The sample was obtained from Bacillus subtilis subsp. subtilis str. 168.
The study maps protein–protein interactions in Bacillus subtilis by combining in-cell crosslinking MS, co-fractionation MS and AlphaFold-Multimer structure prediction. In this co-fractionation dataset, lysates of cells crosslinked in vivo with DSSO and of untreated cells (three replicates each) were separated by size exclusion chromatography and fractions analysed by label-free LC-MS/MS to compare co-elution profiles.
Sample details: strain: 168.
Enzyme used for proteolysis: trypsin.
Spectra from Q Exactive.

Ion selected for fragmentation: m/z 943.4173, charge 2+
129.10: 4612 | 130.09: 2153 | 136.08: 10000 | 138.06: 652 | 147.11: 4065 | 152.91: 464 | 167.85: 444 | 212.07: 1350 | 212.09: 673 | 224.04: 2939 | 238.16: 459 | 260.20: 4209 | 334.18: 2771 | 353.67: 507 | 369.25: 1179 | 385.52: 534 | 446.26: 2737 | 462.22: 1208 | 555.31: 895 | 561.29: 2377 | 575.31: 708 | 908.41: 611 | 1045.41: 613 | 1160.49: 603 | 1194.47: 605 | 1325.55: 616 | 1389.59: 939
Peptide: IGYYTQDHSEMN(deam)GELK (99%)
Error: +0.0 ppm
Backbone bonds with an ion: 8 of 15
Order not shown by the fragments: I1-Y3, T5-Q6, D7-H8, S9-M11, G13-E14
Ions assigned:
  147.11 y(1)
  260.20 y(2)
  446.26 y(4)
  561.29 y(5)
  908.41 y(8)
  1160.49 y(10)
  1389.59 y(12)
  334.18 b(3)
  1325.55 b(11)
  129.10 y(1)-H2O
  130.09 y(1)-NH3
  136.08 imm(Y)